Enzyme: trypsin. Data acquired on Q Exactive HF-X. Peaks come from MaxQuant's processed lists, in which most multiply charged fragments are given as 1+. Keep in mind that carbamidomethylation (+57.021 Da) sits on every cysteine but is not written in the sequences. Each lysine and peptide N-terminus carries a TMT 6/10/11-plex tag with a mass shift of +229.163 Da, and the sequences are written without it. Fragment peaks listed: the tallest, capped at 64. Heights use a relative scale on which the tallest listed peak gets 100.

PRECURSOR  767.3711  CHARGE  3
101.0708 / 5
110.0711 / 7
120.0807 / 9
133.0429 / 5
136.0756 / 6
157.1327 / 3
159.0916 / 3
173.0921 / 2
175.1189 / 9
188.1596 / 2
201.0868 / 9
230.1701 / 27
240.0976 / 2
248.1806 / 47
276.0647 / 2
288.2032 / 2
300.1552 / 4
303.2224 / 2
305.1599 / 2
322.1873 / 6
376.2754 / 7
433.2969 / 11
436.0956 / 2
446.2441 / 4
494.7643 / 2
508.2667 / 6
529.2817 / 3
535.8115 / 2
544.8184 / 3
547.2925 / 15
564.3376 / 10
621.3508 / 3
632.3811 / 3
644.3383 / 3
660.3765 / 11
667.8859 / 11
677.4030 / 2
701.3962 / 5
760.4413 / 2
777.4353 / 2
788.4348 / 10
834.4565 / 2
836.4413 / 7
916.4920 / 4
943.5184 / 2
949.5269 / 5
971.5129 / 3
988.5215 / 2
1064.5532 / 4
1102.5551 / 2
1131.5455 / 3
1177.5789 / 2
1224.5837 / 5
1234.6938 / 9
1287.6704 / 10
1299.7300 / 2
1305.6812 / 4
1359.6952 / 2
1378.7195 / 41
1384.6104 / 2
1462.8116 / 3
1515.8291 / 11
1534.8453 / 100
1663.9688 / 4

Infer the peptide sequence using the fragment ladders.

Precursor record: m/z 767.3711 | charge 3+ | neutral mass 2299.091 Da.

From the C-terminus, the y series, with water plus one proton (19.018) as its origin:
y1 175.1189: +156.1011 = R
y2 322.1873: +147.0684 = F
y3 508.2667: +186.0794 = W
y4 621.3508: +113.0841 = L/I
y6 836.4413: +215.0905 = a mass that would fit N + T, or Q + S
y7 949.5269: +113.0856 = L/I
y8 1064.5532: +115.0263 = D
y9 1224.5837: +160.0305 = C(+57.02)
y10 1384.6104: +160.0267 = C(+57.02)
Subtracting the last y ion from MH+: 915.49 = an unresolved gap

b ions, from the N-terminus, starting at a proton (1.007):
b2 446.2441: +445.2368 = a mass that would fit D + T, or E + S, after taking off the terminal +229.16
b3 547.2925: +101.0484 = T
b4 660.3765: +113.0840 = L/I
b5 788.4348: +128.0583 = Q
b6 916.4920: +128.0572 = Q

Putting the steps together: <gap 445.2368>TLQQCCDL<gap 215.0905>LWFR. This is not a full sequence. Each L may be isoleucine.

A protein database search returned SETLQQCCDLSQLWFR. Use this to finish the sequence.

445.2368: (+229.16)-SE, 445.238 by calculation
215.0905: SQ, 215.091 by calculation
Calculated mass 2299.093 Da; observed 2299.091 Da.

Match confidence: firm
Annotation: 175.1189 y1 +R, 322.1873 y2 +F, 508.2667 y3 +W, 621.3508 y4 +L, 836.4413 y6 +SQ, 949.5269 y7 +L, 1064.5532 y8 +D, 1224.5837 y9 +C, 1384.6104 y10 +C, 446.2441 b2 +SE, 547.2925 b3 +T, 660.3765 b4 +L, 788.4348 b5 +Q, 916.4920 b6 +Q, 305.1599 y2-NH3, 529.2817 b3-H2O, 632.3811 a4, 760.4413 a5, 436.0956 internal-CCD, 101.0708 Imm-Q, 120.0807 Imm-F, 133.0429 Imm-C(cam), 159.0916 Imm-W, 230.1701 cleaved tag